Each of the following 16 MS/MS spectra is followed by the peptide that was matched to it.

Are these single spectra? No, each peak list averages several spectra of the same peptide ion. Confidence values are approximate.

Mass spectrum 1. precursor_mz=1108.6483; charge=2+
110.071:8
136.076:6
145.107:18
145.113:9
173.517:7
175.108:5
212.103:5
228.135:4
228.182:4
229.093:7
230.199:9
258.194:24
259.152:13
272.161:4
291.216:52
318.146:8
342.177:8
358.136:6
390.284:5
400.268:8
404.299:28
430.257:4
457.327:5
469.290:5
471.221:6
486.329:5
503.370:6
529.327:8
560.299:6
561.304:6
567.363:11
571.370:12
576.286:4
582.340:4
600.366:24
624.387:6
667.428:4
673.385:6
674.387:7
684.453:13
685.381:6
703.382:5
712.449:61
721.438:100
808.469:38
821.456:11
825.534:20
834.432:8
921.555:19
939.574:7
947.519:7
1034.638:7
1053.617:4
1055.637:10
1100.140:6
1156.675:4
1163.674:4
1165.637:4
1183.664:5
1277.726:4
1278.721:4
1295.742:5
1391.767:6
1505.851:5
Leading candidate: [iTRAQ4plex]-LINNIINNEILSPGYIK[iTRAQ4plex] (prob. 0.99)
Calculated monoisotopic mass: 2215.2820 Da
Bond coverage: 13 of 16
Stretches of unproven order: I2-I5
Peaks accounted for: 721.438 y5, 712.449 b5, 291.216 y1, 808.469 y6, 404.299 y2, 258.194 b1, 825.534 b6, 921.555 y7, 145.107 whole tag, 684.453 a5, 567.363 y3, 230.199 a1, 342.177 internal-INN, 318.146 internal-PGY, 939.574 b7, 1034.638 y8, 229.093 internal-NN, 358.136 internal-NNE, 1100.140 precursor-NH3++, 1391.767 y11, 471.221 internal-INNE, 136.076 immonium Y, 624.387 y4, 1295.742 b10, 457.327 a3, 228.135 internal-IN, 1278.721 b10-NH3, 582.340 y9++, 1277.726 y10, 1053.617 b8, 1163.674 y9, 1165.637 b9-NH3

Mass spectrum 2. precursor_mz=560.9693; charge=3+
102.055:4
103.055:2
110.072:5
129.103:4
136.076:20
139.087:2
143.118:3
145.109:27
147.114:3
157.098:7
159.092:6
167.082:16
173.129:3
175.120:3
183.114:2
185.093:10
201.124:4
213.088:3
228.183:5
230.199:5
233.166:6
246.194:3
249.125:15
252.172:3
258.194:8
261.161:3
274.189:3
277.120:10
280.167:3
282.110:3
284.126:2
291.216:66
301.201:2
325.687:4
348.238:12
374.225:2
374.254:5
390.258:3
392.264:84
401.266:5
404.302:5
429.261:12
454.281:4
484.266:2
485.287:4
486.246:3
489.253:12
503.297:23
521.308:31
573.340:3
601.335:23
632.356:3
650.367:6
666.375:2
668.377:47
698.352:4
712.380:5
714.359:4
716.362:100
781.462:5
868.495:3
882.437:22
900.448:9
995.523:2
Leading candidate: [iTRAQ4plex]-IDDLDPSIFETK[iTRAQ4plex] (prob. 0.99)
Calculated monoisotopic mass: 1679.8862 Da
Bond coverage: 9 of 11
Stretches of unproven order: D2-L4
Peaks accounted for: 716.362 b5, 392.264 y2, 291.216 y1, 668.377 y4, 521.308 y3, 145.109 whole tag, 601.335 b4, 503.297 y3-H2O, 882.437 b7-H2O, 167.082 internal-PS-H2O, 249.125 internal-FE-CO, 185.093 internal-PS, 277.120 internal-FE, 900.448 b7, 258.194 b1, 157.098 internal-PS-CO, 650.367 y4-H2O, 374.254 y2-H2O, 781.462 y5, 230.199 a1, 102.055 immonium E, 201.124 internal-SI, 325.687 y4-H2O++, 698.352 b5-H2O, 173.129 internal-SI-CO, 274.189 y1-NH3, 573.340 a4, 261.161 y3++, 868.495 y6, 213.088 internal-DP, 183.114 internal-SI-H2O, 995.523 b8-H2O

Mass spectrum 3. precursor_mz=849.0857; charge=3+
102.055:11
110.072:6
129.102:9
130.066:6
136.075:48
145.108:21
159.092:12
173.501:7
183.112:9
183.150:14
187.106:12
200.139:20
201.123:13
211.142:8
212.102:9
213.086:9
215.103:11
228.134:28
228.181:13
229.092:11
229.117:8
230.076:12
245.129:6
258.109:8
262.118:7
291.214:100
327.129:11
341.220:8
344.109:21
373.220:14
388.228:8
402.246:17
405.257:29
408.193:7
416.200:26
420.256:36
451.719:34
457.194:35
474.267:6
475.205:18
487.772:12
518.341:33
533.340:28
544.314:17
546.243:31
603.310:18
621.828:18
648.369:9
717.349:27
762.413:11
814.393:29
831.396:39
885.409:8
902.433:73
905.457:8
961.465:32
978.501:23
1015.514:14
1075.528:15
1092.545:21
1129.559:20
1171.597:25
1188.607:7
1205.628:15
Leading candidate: [iTRAQ4plex]-IDTENNAINILNFS[Phospho]NDLEK[iTRAQ4plex] (prob. 0.99)
Calculated monoisotopic mass: 2544.2352 Da
Bond coverage: 13 of 18
Stretches of unproven order: I1-D2, I10-S14
Peaks accounted for: 291.214 y1, 902.433 b7, 831.396 b6, 420.256 y2, 228.134 internal-IN, 533.340 y3, 717.349 b5, 978.501 y7-H3PO4, 145.108 whole tag, 1092.545 y8-H3PO4, 1129.559 b9, 200.139 internal-IN-CO, 603.310 b4, 402.246 y2-H2O, 1205.628 y9-H3PO4, 1015.514 b8, 373.220 b2, 201.123 internal-DL-CO, 230.076 internal-ND, 102.055 immonium E, 762.413 y5, 229.092 internal-NN, 648.369 y4, 885.409 b7-NH3, 341.220 internal-INI, 229.117 internal-DL, 262.118 internal-NF, 474.267 b3

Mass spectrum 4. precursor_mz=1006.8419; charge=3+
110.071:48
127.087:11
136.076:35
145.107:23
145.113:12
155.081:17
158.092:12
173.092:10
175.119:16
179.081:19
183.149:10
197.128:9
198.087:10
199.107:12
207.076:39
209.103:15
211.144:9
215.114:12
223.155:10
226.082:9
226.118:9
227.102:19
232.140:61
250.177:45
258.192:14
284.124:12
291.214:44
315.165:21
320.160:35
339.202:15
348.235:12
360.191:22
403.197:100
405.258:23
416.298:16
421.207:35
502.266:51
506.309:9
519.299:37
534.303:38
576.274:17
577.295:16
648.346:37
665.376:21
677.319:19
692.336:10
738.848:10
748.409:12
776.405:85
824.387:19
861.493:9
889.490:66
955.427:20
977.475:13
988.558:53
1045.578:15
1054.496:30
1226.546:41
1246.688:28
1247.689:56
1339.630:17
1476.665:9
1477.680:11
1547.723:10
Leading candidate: [iTRAQ4plex]-LFENQLVGPESIAHIGDVMFTGTADGR (prob. 0.99)
Calculated monoisotopic mass: 3017.5039 Da
Bond coverage: 19 of 26
Stretches of unproven order: P9-I12, G16-D17, G22-D25
Peaks accounted for: 776.405 b5, 889.490 b6, 232.140 y2, 988.558 b7, 110.071 immonium H, 1226.546 y12, 534.303 b3, 648.346 b4, 1054.496 y10, 145.107 whole tag, 405.258 b2, 955.427 y9, 824.387 y8, 227.102 internal-PE, 677.319 y7, 1339.630 y13, 576.274 y6, 155.081 internal-GP, 175.119 y1, 1045.578 b8, 209.103 internal-AH, 258.192 b1, 284.124 internal-GPE, 215.114 y2-NH3, 199.107 internal-PE-CO, 158.092 y1-NH3, 748.409 a5, 127.087 internal-GP-CO, 173.092 internal-TA, 1547.723 y15, 738.848 y14++, 861.493 a6, 506.309 a3

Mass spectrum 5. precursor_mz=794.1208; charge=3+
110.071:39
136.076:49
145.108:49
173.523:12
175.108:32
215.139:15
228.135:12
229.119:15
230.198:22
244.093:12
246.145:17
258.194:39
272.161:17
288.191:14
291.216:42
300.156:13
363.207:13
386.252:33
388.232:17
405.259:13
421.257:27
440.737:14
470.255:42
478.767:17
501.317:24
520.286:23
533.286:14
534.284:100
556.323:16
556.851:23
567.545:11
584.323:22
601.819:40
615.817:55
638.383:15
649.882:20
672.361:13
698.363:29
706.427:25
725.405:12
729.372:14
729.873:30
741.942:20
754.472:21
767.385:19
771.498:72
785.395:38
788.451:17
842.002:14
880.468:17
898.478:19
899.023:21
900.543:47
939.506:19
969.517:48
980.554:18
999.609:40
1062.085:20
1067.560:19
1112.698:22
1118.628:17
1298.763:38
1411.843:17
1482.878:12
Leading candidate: [iTRAQ4plex]-LYYNSLALGELVEPIRNK[iTRAQ4plex] (prob. 0.99)
Calculated monoisotopic mass: 2379.3406 Da
Bond coverage: 14 of 17
Stretches of unproven order: G9-E10, P14-R16
Peaks accounted for: 771.498 y5, 136.076 immonium Y, 145.108 whole tag, 969.517 b7, 900.543 y6, 291.216 y1, 999.609 y7, 258.194 b1, 1298.763 y10, 785.395 b5, 386.252 y5++, 698.363 b4, 421.257 b2, 706.427 y11++, 556.851 y8++, 584.323 b3, 1112.698 y8, 230.198 a1, 899.023 y15++, 754.472 y5-NH3, 649.882 y10++, 1062.085 y17++, 741.942 y12++, 767.385 b5-H2O, 898.478 b6, 980.554 y16++, 788.451 precursor-NH3+++, 1411.843 y11, 272.161 internal-SLA, 880.468 b6-H2O, 388.232 y2-NH3, 556.323 a3, 229.119 internal-VE, 842.002 y14++, 405.259 y2, 300.156 internal-LGE, 1482.878 y12

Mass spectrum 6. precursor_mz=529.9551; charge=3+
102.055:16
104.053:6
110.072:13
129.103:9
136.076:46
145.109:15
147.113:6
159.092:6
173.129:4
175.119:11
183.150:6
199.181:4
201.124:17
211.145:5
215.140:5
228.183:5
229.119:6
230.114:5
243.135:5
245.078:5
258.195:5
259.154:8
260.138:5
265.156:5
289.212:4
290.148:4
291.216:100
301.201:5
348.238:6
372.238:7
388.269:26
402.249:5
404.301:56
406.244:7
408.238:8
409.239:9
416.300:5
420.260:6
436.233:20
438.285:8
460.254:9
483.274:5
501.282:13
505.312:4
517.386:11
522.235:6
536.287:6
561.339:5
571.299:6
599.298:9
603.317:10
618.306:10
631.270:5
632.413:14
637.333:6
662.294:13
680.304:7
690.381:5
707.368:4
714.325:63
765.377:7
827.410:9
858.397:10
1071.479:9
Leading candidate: [iTRAQ4plex]-GSFYDLEDIIK[iTRAQ4plex] (prob. 0.99)
Calculated monoisotopic mass: 1586.8436 Da
Bond coverage: 8 of 10
Stretches of unproven order: G1-F3
Peaks accounted for: 291.216 y1, 714.325 b5, 404.301 y2, 136.076 immonium Y, 436.233 b3, 201.124 internal-DL-CO, 102.055 immonium E, 145.109 whole tag, 632.413 y4, 517.386 y3, 599.298 b4, 1071.479 b8, 827.410 b6, 408.238 a3, 229.119 internal-DL, 571.299 a4, 243.135 internal-LE, 245.078 internal-ED, 215.140 internal-LE-CO

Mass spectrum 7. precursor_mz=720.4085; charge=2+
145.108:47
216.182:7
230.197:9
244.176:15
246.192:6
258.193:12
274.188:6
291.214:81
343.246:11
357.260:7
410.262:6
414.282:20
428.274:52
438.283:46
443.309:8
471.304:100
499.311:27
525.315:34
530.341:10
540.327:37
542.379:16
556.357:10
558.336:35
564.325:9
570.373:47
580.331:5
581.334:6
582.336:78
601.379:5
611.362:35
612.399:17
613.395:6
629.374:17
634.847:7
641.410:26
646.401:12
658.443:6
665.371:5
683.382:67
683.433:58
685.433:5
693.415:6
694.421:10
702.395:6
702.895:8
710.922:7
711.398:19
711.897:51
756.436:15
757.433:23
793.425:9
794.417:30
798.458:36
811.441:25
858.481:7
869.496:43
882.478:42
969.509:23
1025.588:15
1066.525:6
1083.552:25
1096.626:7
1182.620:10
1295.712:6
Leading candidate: [iTRAQ4plex]-IVNSAQTGSFK[iTRAQ4plex] (prob. 0.99)
Calculated monoisotopic mass: 1438.8024 Da
Bond coverage: 10 of 10
Stretches of unproven order: none
Peaks accounted for: 471.304 b3, 291.214 y1, 582.336 y4, 683.382 y5, 711.897 precursor-NH3++, 145.108 whole tag, 438.283 y2, 882.478 y7, 540.327 b4-H2O, 558.336 b4, 611.362 b5-H2O, 525.315 y3, 794.417 y6-NH3, 811.441 y6, 1083.552 y9, 969.509 y8, 757.433 b6, 711.398 precursor-H2O++, 629.374 b5, 258.193 b1, 1182.620 y10, 530.341 a4, 230.197 a1, 564.325 y4-H2O, 793.425 y6-H2O, 443.309 a3, 357.260 b2, 858.481 b7, 1066.525 y9-NH3, 274.188 y1-NH3, 601.379 a5, 665.371 y5-H2O

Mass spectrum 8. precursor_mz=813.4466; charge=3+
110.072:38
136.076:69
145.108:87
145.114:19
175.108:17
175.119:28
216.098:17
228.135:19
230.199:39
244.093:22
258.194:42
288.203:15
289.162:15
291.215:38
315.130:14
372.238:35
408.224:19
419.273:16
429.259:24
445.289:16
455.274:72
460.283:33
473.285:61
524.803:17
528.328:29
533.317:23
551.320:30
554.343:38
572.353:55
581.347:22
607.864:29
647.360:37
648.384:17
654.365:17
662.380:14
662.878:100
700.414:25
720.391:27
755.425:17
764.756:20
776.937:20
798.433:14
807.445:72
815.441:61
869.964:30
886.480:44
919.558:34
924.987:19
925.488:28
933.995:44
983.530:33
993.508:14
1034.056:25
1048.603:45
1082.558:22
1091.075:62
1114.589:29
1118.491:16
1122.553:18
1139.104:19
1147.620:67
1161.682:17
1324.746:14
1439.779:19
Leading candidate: [iTRAQ4plex]-INTVQDAIDYIEK[iTRAQ4plex]NNK[iTRAQ4plex]Q (prob. 0.99)
Calculated monoisotopic mass: 2437.3178 Da
Bond coverage: 15 of 16
Stretches of unproven order: K16-Q17
Peaks accounted for: 662.878 y8++, 145.108 whole tag, 455.274 b3-H2O, 807.445 precursor-H2O+++, 136.076 immonium Y, 1091.075 y16++, 815.441 b6, 473.285 b3, 572.353 b4, 1048.603 y6, 933.995 y13++, 886.480 b7, 258.194 b1, 230.199 a1, 554.343 b4-H2O, 647.360 y4, 372.238 b2, 919.558 y5, 460.283 y5++, 983.530 y14++, 869.964 y12++, 1114.589 b9, 925.488 y13-NH3++, 720.391 y9++, 1034.056 y15++, 700.414 b5, 533.317 y3, 244.093 internal-QD, 1082.558 y16-NH3++, 581.347 y7++, 776.937 y10++, 1439.779 y9, 924.987 y13-H2O++, 228.135 internal-VQ, 524.803 y6++, 654.365 y8-NH3++, 216.098 internal-NT, 1161.682 y7, 419.273 y2, 445.289 a3, 315.130 internal-QDA, 1324.746 y8

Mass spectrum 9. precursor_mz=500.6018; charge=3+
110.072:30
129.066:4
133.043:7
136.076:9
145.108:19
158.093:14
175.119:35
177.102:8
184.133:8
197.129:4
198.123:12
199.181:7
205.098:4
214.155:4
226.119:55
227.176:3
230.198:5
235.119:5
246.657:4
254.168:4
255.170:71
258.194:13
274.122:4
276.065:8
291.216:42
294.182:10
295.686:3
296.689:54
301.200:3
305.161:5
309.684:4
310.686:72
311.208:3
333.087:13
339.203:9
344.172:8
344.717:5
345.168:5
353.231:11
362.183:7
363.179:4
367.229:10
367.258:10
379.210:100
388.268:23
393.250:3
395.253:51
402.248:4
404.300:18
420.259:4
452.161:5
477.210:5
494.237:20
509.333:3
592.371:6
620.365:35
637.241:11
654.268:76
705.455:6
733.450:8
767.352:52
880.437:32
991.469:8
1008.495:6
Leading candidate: [iTRAQ4plex]-IHPQIIC[Carbamidomethyl]DGFR (prob. 0.99)
Calculated monoisotopic mass: 1498.7837 Da
Bond coverage: 9 of 10
Stretches of unproven order: G9-F10
Peaks accounted for: 379.210 y3, 654.268 y5, 310.686 b4++, 226.119 internal-PQ, 767.352 y6, 395.253 b2, 175.119 y1, 620.365 b4, 880.437 y7, 110.072 immonium H, 494.237 y4, 145.108 whole tag, 158.093 y1-NH3, 258.194 b1, 333.087 internal-C[Carbamidomethyl]DG, 198.123 internal-PQ-CO, 637.241 y5-NH3, 367.258 a2, 367.229 b5++, 339.203 internal-PQI, 991.469 y8-NH3, 733.450 b5, 276.065 internal-C[Carbamidomethyl]D, 177.102 internal-GF-CO, 133.043 immonium C(cam), 362.183 y3-NH3, 199.181 internal-II-CO, 705.455 a5, 592.371 a4, 1008.495 y8, 230.198 a1, 305.161 y2-NH3, 477.210 y4-NH3, 235.119 internal-HP, 363.179 internal-HPQ, 205.098 internal-GF, 246.657 b3++, 274.122 internal-IC[Carbamidomethyl], 227.176 internal-II

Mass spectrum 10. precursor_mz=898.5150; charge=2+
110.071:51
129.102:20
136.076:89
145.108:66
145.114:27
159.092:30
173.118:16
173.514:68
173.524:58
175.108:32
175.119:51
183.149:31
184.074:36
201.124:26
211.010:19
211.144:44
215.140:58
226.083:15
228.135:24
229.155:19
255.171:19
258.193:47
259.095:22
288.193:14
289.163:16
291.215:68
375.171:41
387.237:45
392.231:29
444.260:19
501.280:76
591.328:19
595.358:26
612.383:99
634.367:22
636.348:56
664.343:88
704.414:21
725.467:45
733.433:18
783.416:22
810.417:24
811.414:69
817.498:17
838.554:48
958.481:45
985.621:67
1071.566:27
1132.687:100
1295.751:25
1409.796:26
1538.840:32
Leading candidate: [iTRAQ4plex]-IENYFFLLPLINR (prob. 0.99)
Calculated monoisotopic mass: 1795.0154 Da
Bond coverage: 10 of 12
Stretches of unproven order: P9-I11
Peaks accounted for: 1132.687 y9, 612.383 y5, 136.076 immonium Y, 664.343 b4, 501.280 b3, 811.414 b5, 985.621 y8, 145.108 whole tag, 636.348 a4, 175.119 y1, 838.554 y7, 258.193 b1, 725.467 y6, 387.237 b2, 958.481 b6, 211.144 internal-LP, 1538.840 y12, 183.149 internal-LP-CO, 1071.566 b7, 1409.796 y11, 595.358 y5-NH3, 1295.751 y10, 228.135 internal-IN, 783.416 a5, 289.163 y2

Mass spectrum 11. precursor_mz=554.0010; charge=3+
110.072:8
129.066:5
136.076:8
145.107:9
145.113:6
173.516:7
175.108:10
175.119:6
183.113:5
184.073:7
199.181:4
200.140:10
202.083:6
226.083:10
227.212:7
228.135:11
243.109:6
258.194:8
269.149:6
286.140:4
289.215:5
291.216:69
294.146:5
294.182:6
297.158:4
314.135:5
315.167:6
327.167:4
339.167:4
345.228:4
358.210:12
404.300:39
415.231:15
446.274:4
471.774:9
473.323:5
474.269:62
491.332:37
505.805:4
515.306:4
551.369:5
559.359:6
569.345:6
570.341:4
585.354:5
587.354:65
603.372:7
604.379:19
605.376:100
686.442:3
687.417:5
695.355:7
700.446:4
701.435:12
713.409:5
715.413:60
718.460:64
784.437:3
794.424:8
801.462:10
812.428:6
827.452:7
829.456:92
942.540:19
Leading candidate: [iTRAQ4plex]-ISELQNIINSLK[iTRAQ4plex] (prob. 0.99)
Calculated monoisotopic mass: 1658.9811 Da
Bond coverage: 11 of 11
Stretches of unproven order: none
Peaks accounted for: 605.376 y4, 829.456 b6, 291.216 y1, 587.354 b4, 718.460 y5, 474.269 b3, 715.413 b5, 404.300 y2, 491.332 y3, 942.540 b7, 701.435 y5-NH3, 228.135 internal-NI, 200.140 internal-NI-CO, 801.462 a6, 145.107 whole tag, 258.194 b1, 184.073 internal-NS-H2O, 202.083 internal-NS, 243.109 internal-QN, 812.428 b6-NH3, 559.359 a4, 569.345 b4-H2O, 315.167 internal-INS, 585.354 y9-NH3++, 473.323 y3-H2O, 687.417 a5, 345.228 b2, 446.274 a3, 700.446 y5-H2O, 570.341 b4-H2O M+1, 297.158 internal-INS-H2O

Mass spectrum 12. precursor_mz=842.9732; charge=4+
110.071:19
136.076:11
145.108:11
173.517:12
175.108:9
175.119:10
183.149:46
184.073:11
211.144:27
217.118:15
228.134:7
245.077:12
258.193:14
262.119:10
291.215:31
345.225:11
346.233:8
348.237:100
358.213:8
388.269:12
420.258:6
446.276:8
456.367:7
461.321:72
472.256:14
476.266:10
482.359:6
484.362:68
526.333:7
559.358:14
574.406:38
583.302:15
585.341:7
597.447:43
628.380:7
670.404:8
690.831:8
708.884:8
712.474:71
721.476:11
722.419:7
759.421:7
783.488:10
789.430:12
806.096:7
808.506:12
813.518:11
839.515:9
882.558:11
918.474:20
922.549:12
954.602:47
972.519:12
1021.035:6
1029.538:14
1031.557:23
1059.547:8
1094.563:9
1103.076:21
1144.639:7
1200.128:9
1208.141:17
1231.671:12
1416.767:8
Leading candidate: [iTRAQ4plex]-IILIDEIPIFNLNNSVHDELNSFLIGK[iTRAQ4plex] (prob. 0.99)
Calculated monoisotopic mass: 3367.8635 Da
Bond coverage: 15 of 26
Stretches of unproven order: E6-I7, P8-F10, L12-V16, H17-L20
Peaks accounted for: 348.237 y2, 461.321 y3, 712.474 b5, 484.362 b3, 954.602 b7, 183.149 internal-IP-CO, 597.447 b4, 574.406 y4, 291.215 y1, 211.144 internal-IP, 110.071 immonium H, 1208.141 y20++, 258.193 b1, 1029.538 y17++, 472.256 internal-PIFN, 808.506 y6, 922.549 y7, 972.519 y16++, 245.077 internal-DE, 721.476 y5, 145.108 whole tag, 262.119 internal-FN, 1416.767 y11, 708.884 y11++, 358.213 internal-PIF, 585.341 internal-PIFNL, 456.367 a3, 228.134 internal-NL, 1021.035 y17-NH3++

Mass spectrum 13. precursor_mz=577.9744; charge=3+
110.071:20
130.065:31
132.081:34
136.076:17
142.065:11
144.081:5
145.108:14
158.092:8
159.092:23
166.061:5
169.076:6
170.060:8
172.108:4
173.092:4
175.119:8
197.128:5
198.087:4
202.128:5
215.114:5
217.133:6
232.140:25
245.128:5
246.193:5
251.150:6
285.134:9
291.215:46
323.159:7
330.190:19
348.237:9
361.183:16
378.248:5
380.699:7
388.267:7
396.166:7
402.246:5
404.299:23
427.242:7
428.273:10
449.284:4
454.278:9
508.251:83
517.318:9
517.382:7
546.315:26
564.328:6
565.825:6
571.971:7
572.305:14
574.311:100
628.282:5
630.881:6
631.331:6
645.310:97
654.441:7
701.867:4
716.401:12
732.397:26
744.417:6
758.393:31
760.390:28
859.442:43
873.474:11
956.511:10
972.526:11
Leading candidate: [iTRAQ4plex]-GQPFWLTLHFEGR (prob. 0.99)
Calculated monoisotopic mass: 1730.9015 Da
Bond coverage: 12 of 12
Stretches of unproven order: none
Peaks accounted for: 574.311 b4, 645.310 y5, 508.251 y4, 859.442 y7, 758.393 y6, 760.390 b5, 546.315 a4, 732.397 a5, 232.140 y2, 159.092 immonium W, 110.071 immonium H, 330.190 b2, 361.183 y3, 572.305 precursor-H2O+++ M+1, 145.108 whole tag, 972.526 y8, 873.474 b6, 956.511 b7-H2O, 285.134 internal-HF, 175.119 y1, 158.092 y1-NH3, 571.971 precursor-H2O+++, 323.159 y5++, 427.242 b3, 251.150 internal-LH, 217.133 internal-PF-CO, 202.128 b1, 215.114 y2-NH3, 628.282 y5-NH3, 245.128 internal-PF, 701.867 y11++

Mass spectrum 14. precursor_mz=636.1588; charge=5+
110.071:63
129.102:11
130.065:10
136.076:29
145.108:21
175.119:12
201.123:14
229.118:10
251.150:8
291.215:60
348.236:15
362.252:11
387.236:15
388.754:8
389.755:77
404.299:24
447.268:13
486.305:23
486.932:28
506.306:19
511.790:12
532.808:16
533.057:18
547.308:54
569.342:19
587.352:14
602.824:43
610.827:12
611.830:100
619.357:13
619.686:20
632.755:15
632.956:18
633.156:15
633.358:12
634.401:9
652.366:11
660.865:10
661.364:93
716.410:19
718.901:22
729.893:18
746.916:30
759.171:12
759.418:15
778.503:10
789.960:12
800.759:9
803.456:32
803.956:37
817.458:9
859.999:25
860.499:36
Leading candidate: [iTRAQ4plex]-IEVTFTVDK[iTRAQ4plex]NGILHVEAEDK[iTRAQ4plex]GTGK[iTRAQ4plex] (prob. 0.99)
Calculated monoisotopic mass: 3175.7576 Da
Bond coverage: 15 of 23
Stretches of unproven order: I1-E2, F5-G11, G21-T22
Peaks accounted for: 611.830 y9++, 389.755 y5++, 110.071 immonium H, 291.215 y1, 547.308 y8++, 602.824 y9-H2O++, 803.956 b12++ M+1, 860.499 b13++ M+1, 803.456 b12++, 746.916 b11++, 486.932 y11+++, 859.999 b13++, 486.305 b3, 145.108 whole tag, 619.686 b14+++ M+1, 716.410 b5-H2O, 506.306 y4, 569.342 b4-H2O, 729.893 y11++, 632.956 precursor-NH3^5 M+1, 632.755 precursor-NH3^5, 348.236 y2, 633.156 precursor-NH3^5 M+2, 387.236 b2, 201.123 internal-VT, 587.352 b4, 619.357 b14+++, 447.268 y6++, 511.790 y7++, 633.358 precursor-NH3^5 M+3, 229.118 internal-EV, 778.503 y5, 817.458 b6-H2O, 251.150 internal-LH

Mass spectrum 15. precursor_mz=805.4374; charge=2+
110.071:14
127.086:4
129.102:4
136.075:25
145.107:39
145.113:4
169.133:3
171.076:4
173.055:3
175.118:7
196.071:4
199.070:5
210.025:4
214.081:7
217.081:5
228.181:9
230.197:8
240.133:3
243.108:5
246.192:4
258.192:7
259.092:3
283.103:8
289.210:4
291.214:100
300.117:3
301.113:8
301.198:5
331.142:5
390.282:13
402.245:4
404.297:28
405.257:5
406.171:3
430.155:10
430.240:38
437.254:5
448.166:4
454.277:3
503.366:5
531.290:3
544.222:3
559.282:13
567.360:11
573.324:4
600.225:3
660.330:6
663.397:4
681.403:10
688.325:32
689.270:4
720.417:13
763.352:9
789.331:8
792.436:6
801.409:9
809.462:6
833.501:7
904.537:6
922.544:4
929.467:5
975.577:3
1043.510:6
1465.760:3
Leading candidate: [iTRAQ4plex]-IGDEEIQNYLK[iTRAQ4plex] (prob. 0.99)
Calculated monoisotopic mass: 1608.8603 Da
Bond coverage: 9 of 10
Stretches of unproven order: G2-D3
Peaks accounted for: 291.214 y1, 145.107 whole tag, 430.240 b3, 688.325 b5, 404.297 y2, 136.075 immonium Y, 559.282 b4, 567.360 y3, 681.403 y4, 801.409 b6, 230.197 a1, 258.192 b1, 660.330 a5, 1043.510 b8, 809.462 y5, 792.436 y5-NH3, 929.467 b7, 243.108 internal-QN, 663.397 y4-H2O, 922.544 y6, 402.245 a3, 259.092 internal-EE, 173.055 internal-GD, 406.171 internal-QNY, 531.290 a4

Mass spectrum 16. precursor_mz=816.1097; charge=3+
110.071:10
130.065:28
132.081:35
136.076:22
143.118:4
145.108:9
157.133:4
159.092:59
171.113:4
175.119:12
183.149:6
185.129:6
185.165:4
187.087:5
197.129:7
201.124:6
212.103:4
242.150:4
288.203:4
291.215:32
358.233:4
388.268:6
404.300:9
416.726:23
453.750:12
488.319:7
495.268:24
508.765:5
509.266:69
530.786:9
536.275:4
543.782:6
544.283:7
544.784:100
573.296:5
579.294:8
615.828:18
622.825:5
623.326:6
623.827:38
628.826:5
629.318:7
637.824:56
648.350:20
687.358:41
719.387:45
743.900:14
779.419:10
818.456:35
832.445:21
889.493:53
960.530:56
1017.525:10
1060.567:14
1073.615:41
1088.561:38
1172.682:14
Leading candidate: [iTRAQ4plex]-GRPVYDGQAWVLAAVAC[Carbamidomethyl]TVLR (prob. 0.99)
Calculated monoisotopic mass: 2445.3073 Da
Bond coverage: 14 of 20
Stretches of unproven order: G1-R2, P3-D6, G7-Q8, T18-V19
Peaks accounted for: 544.784 b9++, 509.266 b8++, 159.092 immonium W, 637.824 b10++, 960.530 y9, 719.387 y6, 1073.615 y10, 687.358 b11++, 1088.561 b9, 818.456 y7, 416.726 b6++, 136.076 immonium Y, 832.445 b6, 648.350 y5, 1060.567 a9, 1172.682 y11, 743.900 b12++, 175.119 y1, 779.419 b13++, 1017.525 b8, 145.108 whole tag, 488.319 y4, 197.129 internal-PV, 185.129 internal-LA, 201.124 internal-TV, 143.118 internal-AV-CO, 536.275 b9-NH3++, 242.150 internal-AAV, 288.203 y2, 157.133 internal-LA-CO, 358.233 b2, 171.113 internal-AV

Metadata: Organism of origin: Plasmodium falciparum. The fragmentation method was HCD.